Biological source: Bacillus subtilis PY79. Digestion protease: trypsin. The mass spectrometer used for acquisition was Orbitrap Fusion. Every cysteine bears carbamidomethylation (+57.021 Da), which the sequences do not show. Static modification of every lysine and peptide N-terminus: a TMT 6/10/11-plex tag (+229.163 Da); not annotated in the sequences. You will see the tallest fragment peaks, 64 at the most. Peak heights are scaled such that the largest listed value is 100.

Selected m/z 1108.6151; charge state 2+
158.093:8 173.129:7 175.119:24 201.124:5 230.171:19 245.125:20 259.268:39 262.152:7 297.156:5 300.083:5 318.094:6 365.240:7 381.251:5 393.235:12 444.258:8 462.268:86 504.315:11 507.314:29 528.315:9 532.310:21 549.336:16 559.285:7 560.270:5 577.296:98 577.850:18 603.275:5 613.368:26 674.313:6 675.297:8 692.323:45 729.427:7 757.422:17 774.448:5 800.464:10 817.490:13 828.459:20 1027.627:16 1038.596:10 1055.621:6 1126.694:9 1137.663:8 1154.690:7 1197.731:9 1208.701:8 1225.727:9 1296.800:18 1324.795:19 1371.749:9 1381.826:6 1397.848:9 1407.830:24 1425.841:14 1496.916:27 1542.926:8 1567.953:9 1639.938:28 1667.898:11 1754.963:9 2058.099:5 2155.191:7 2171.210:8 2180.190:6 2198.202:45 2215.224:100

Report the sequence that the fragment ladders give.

The precursor is at m/z 1108.6151, its charge is 2+, and its neutral mass is 2215.216 Da.

y series (read from the C-terminus; start 19.018, water plus a proton):
y1 175.119: +156.101 = R
y2 262.152: +87.033 = S
y4 462.268: +200.116 = a gap that could be L/I + S, or T + V
y5 577.296: +115.028 = D
y6 692.323: +115.027 = a gap consistent with D
y? 1371.749: +679.426 = a stretch that the mass alone does not identify
y? 1667.898: +296.149 = a stretch that the mass alone does not identify
MH+ - last y ion: 548.32 = a gap that could be R + Y, after taking off the terminal +229.16

With a proton (1.007) as the starting point, the b ladder from the N-terminus reads:
b1 393.235: +392.228 = Y with the terminal +229.16
b2 549.336: +156.101 = R
b4 774.448: +225.112 = a gap that could be P + Q
b? 1055.621: +281.173 = a stretch that the mass alone does not identify
b? 1154.690: +99.069 = V
b? 1225.727: +71.037 = A
b? 1324.795: +99.068 = V
b? 1425.841: +101.046 = T
b? 1639.938: +214.097 = a gap that could be D + V
b? 1754.963: +115.025 = D

Given the precursor mass, the b ion at 774.448 and the y ion at 1371.749 break bonds that are 71.03 apart: A
Given the precursor mass, the b ion at 1055.621 and the y ion at 1371.749 break bonds that are 210.14 apart: a gap that could be L/I + P
Given the precursor mass, the b ion at 1425.841 and the y ion at 692.323 break bonds that are 99.07 apart: V

Result: YR[gap 225.112]A[gap 210.14]VAVTV[gap 115.027]D[gap 200.116]SR, incomplete where a mass is shown.

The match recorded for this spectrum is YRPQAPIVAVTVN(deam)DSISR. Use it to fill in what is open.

The gap of 225.112 is PQ, calculated 225.111.
The gap of 210.14 is PI, calculated 210.137.
The gap of 115.027 is N(deam), calculated 115.027.
The gap of 200.116 is SI, calculated 200.116.
Calculated mass 2215.216 Da; observed 2215.216 Da.

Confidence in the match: 99%
Explained peaks: y1 = 175.119; y2 = 262.152; y4 = 462.268; y5 = 577.296; y6 = 692.323; y13 = 1371.749; y16 = 1667.898; b1 = 393.235; b2 = 549.336; b4 = 774.448; b7 = 1055.621; b8 = 1154.690; b9 = 1225.727; b9++ = 613.368; b10 = 1324.795; b11 = 1425.841; b13 = 1639.938; b14 = 1754.963; y1-NH3 = 158.093; y2-NH3 = 245.125; y4-H2O = 444.258; y5-H2O = 559.285; y5-NH3 = 560.270; y6-H2O = 674.313; y6-NH3 = 675.297; b2-NH3 = 532.310; b4-NH3 = 757.422; b5-NH3 = 828.459; b7-NH3 = 1038.596; b8-NH3 = 1137.663; b9-NH3 = 1208.701; b11-H2O = 1407.830; a1 = 365.240; a7 = 1027.627; a8 = 1126.694; a9 = 1197.731; a10 = 1296.800; a11 = 1397.848; internal-VT-CO = 173.129; internal-VT = 201.124; internal-PQA = 297.156; internal-N(deam)DS-H2O = 300.083; internal-N(deam)DS = 318.094; internal-APIV = 381.251; intact tag = 230.171